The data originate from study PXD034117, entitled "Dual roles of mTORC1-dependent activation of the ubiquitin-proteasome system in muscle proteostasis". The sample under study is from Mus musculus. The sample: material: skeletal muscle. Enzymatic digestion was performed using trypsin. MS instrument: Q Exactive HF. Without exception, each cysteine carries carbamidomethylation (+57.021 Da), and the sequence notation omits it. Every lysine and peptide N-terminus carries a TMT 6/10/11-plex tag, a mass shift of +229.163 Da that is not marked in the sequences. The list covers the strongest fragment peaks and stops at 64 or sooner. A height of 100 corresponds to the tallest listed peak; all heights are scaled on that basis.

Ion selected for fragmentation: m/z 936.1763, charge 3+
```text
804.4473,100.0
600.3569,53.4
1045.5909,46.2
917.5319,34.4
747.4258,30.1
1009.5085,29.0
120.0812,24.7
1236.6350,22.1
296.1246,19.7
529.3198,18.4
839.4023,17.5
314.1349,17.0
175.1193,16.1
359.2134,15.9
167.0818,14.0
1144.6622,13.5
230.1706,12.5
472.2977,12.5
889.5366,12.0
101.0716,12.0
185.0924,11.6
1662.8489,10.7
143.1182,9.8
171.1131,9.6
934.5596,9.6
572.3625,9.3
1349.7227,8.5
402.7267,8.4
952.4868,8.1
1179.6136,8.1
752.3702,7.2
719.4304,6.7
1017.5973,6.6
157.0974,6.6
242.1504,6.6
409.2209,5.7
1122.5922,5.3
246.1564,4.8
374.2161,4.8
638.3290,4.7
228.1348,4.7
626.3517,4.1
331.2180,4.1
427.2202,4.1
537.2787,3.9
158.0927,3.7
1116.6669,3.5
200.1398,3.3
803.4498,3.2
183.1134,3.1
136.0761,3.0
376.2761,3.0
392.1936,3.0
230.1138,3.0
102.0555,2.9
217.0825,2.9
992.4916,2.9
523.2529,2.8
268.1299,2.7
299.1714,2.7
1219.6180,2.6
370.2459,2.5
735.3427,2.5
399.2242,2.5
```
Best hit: ELGAFGLQVPSELGGLGLSNTQYAR
P(correct): 99%
Modifications: only the fixed ones | Chemical formula: C122[13C]4H201N32[15N]O39 | Theoretical neutral mass: 2805.4864 Da | Error: +7.4 ppm | Matched intensity: 93% | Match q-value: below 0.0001 | From protein: Very long-chain specific acyl-CoA dehydrogenase, mitochondrial (Acadvl, P50544) | Location: 139-163 | Neutral mass: 2805.507 Da | Residues the ladder does not order: P10-E12
Ion assignments: {"y1 +R": 175.12, "y2 +A": 246.16, "y3 +Y": 409.22, "y4 +Q": 537.28, "y5 +T": 638.33, "y6 +N": 752.37, "y7 +S": 839.40, "y8 +L": 952.49, "y9 +G": 1009.51, "y10 +L": 1122.59, "y11 +G": 1179.61, "y12 +G": 1236.64, "y13 +L": 1349.72, "y16 +PSE": 1662.85, "b1 +E": 359.21, "b2 +L": 472.30, "b3 +G": 529.32, "b4 +A": 600.36, "b5 +F": 747.43, "b6 +G": 804.45, "b7 +L": 917.53, "b8 +Q": 1045.59, "b9 +V": 1144.66, "y1-NH3": 158.09, "y3-NH3": 392.19, "y6-NH3": 735.34, "y12-NH3": 1219.62, "a1": 331.22, "a4": 572.36, "a5": 719.43, "a7": 889.54, "a8": 1017.60, "a9": 1116.67, "int LG-CO": 143.12, "int PS-CO": 157.10, "int PS-H2O": 167.08, "int LG": 171.11, "int PS": 185.09, "int QV-CO": 200.14, "int SE": 217.08, "int QV": 228.13, "int TQ": 230.11, "int LQ": 242.15, "int PSE-H2O": 296.12, "int GLQ": 299.17, "int PSE": 314.13, "int PSEL": 427.22, "imm Q": 101.07, "imm E": 102.06, "imm F": 120.08, "imm Y": 136.08, "tag ion": 230.17}